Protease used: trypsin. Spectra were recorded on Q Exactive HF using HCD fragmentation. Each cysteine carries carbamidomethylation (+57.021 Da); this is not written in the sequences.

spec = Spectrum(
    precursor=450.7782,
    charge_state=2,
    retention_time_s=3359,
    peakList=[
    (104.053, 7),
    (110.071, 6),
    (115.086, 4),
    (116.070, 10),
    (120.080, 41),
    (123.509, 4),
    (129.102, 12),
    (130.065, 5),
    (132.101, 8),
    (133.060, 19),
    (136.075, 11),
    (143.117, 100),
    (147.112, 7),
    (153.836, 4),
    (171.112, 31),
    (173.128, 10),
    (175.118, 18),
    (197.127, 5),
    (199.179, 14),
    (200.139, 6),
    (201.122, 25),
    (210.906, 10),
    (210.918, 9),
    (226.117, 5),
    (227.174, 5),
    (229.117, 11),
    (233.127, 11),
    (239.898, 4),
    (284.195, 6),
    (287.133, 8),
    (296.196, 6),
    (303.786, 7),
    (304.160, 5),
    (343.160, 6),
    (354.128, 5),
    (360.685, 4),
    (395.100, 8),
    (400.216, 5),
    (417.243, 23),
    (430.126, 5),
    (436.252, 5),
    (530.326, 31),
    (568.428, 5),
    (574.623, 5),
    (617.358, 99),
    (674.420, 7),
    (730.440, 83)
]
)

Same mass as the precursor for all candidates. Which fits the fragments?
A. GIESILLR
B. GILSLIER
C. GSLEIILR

The answer is B.

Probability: 99%
Explained peaks: [(143.117, "a2+"), (171.112, "b2+"), (173.128, "int LS-CO"), (175.118, "y1+"), (199.179, "int IL-CO"), (201.122, "int LS"), (227.174, "int IL"), (284.195, "b3+"), (287.133, "y2-NH3+"), (304.160, "y2+"), (400.216, "y3-NH3+"), (417.243, "y3+"), (530.326, "y4+"), (617.358, "y5+"), (730.440, "y6+")]